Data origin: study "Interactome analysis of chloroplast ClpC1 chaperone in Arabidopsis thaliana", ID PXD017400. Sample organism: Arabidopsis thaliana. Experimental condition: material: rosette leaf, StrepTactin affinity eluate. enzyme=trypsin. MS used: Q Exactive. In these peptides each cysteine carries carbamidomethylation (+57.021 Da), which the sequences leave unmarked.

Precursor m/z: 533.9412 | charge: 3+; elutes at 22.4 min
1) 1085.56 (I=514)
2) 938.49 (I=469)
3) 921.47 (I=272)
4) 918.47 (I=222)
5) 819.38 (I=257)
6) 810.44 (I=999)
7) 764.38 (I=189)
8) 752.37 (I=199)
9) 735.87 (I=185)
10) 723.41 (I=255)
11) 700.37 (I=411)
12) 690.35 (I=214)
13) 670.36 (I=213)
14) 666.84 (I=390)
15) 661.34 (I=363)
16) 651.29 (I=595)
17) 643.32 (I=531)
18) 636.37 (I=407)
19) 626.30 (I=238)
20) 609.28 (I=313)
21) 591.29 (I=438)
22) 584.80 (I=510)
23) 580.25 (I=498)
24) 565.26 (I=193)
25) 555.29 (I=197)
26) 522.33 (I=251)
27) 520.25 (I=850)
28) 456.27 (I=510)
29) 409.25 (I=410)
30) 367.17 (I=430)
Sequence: EAADKFQSSNLYVK (very high, 99%)
Modified residues: none
Formula: C71H110N18O24
Calculated mass: 1598.7940 Da
Error: +4.8 ppm
Explained intensity: 36%
Backbone bonds with an ion: 9 of 13
Protein: Polyadenylate-binding protein 2 (PAB2, P42731)
Protein positions: 310-323
Protein's organism: Arabidopsis thaliana
Measured neutral mass: 1598.802 Da
Marked peaks:
810.44	y7
1085.56	y9
938.49	y8
700.37	y12++
409.25	y3
636.37	y5
921.47	y8-NH3
723.41	y6
522.33	y4
735.87	y13++